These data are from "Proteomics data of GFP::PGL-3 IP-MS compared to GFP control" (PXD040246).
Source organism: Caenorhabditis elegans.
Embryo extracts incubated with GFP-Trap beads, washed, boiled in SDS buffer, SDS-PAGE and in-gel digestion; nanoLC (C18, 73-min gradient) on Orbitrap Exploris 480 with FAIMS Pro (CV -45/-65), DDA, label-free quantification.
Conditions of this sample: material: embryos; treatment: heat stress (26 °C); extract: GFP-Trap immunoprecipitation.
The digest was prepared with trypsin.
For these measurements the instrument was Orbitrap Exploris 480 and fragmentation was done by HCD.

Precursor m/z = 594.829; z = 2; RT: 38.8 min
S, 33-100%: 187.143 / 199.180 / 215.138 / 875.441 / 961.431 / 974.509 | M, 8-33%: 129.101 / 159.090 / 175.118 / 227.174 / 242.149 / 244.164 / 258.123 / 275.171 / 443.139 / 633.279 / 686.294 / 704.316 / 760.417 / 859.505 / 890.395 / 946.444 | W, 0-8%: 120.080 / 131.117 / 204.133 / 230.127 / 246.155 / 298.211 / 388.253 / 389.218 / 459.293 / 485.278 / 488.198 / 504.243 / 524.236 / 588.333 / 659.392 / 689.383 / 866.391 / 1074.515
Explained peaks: 204.133 (y(2)), 275.171 (y(3)), 388.253 (y(4)), 459.293 (y(5)), 588.333 (y(6)), 689.383 (y(7)), 760.417 (y(8)), 875.441 (y(9)), 974.509 (y(10)), 215.138 (b(2)), 129.101 (y(1)-H2O), 187.143 (a(2)), 242.149 (int LAG)
ID: TLVDATEALAGK [99%]
Modified residues: none | Elemental formula: C51H89N13O19 | Share of listed intensity explained: 48% | Residues the ladder does not order: T1-L2, G11-K12